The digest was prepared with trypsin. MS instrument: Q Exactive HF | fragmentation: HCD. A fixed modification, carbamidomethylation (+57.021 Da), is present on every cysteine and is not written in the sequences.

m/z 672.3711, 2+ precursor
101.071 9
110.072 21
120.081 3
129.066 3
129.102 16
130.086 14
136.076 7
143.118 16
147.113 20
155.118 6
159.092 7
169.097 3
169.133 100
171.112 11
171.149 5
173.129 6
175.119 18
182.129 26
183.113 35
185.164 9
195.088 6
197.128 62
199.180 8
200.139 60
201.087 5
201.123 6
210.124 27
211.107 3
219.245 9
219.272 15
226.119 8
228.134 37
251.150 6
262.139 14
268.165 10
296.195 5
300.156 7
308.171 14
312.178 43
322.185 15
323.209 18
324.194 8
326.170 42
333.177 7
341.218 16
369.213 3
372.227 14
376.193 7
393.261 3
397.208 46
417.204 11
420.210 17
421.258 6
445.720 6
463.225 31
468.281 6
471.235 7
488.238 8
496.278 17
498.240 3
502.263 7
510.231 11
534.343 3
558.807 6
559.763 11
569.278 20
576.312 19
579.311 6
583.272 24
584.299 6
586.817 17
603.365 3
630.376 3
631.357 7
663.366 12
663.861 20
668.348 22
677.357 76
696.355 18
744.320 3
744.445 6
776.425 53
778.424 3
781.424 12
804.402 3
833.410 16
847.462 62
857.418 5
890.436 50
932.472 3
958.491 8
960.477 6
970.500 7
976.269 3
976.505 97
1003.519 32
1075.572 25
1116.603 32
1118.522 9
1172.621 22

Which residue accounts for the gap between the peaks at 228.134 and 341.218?
The residue matching the gap of 113.084 is leucine or isoleucine (L/I), residue mass 113.084.

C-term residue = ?
K (lysine).

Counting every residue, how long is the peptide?
12 residues.

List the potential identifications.
- QVIIGHLYSADK, 99%

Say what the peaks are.
y1 (147.113), y2 (262.139), y3 (333.177), y4 (420.210), y5 (583.272), y6 (696.355), y7 (833.410), y8 (890.436), y8^2 (445.720), y9 (1003.519), y9^2 (502.263), y10 (1116.603), y10^2 (558.807), b2 (228.134), b3 (341.218), y1-18 (129.102), y1-17 (130.086), b2-18 (210.124), b2-17 (211.107), b3-18 (323.209), b3-17 (324.194), b6-18 (630.376), b6-17 (631.357), b7-17 (744.445), b7-18^2 (372.227), a1 (101.071), a2 (200.139), prec-18^2 (663.366), prec-17^2 (663.861), int IGH (308.171), int IIGH (421.258), int GHLY (471.235), immonium H (110.072), immonium Y (136.076)

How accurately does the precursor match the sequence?
Theoretical m/z 672.3695; mass error +2.3 ppm.

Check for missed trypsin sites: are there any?
None present.

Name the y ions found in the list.
y1, y2, y3, y4, y5, y6, y7, y8, y9 and y10.

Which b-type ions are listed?
b2 and b3.